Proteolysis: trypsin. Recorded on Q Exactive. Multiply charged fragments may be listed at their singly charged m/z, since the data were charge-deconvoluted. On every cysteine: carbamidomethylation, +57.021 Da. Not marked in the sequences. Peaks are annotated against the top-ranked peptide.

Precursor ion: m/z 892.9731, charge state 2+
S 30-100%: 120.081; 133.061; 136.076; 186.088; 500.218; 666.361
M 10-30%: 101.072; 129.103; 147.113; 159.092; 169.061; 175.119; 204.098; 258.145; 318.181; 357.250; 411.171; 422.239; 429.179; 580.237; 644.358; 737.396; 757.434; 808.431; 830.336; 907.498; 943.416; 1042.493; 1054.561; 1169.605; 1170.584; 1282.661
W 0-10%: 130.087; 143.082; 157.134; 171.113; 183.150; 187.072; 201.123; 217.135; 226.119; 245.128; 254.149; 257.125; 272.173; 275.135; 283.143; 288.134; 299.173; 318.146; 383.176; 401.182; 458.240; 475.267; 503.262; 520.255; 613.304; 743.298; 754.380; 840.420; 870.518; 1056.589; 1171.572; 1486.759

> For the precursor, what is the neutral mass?
The expression (m/z − 1.00728) × 2 evaluates to 1783.932 Da.

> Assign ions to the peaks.
147.113 is y1 +K | 422.239 is y3 +FQ | 666.361 is y5 +PF | 737.396 is y6 +A | 808.431 is y7 +A | 907.498 is y8 +V | 1054.561 is y9 +F | 1169.605 is y10 +D | 1282.661 is y11 +I | 1486.759 is y13 +GF | 186.088 is b2 +GQ | 299.173 is b3 +I | 503.262 is b5 +GF | 129.103 is y1-H2O | 130.087 is y1-NH3 | 258.145 is y2-NH3 | 169.061 is b2-NH3 | 475.267 is a5 | 143.082 is internal AA | 171.113 is internal IG | 217.135 is internal PF-CO | 245.128 is internal PF | 318.181 is internal IGF | 520.255 is internal PFFQ | 101.072 is Q immonium | 120.081 is F immonium

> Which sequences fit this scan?
1. GQIGFIDFVAAPFFQK | 0.99

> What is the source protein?
Phosphodiesterase (Tb09.160.3590, Q38F46), residues 873 to 888 (not unique: other genes encoding it, 1).

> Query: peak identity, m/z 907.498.
mz=907.498; ion=y8; description=the last 8 residues (VAAPFFQK), charge 1+

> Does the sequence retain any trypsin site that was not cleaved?
No missed sites.

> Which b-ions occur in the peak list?
b2, b3 and b5.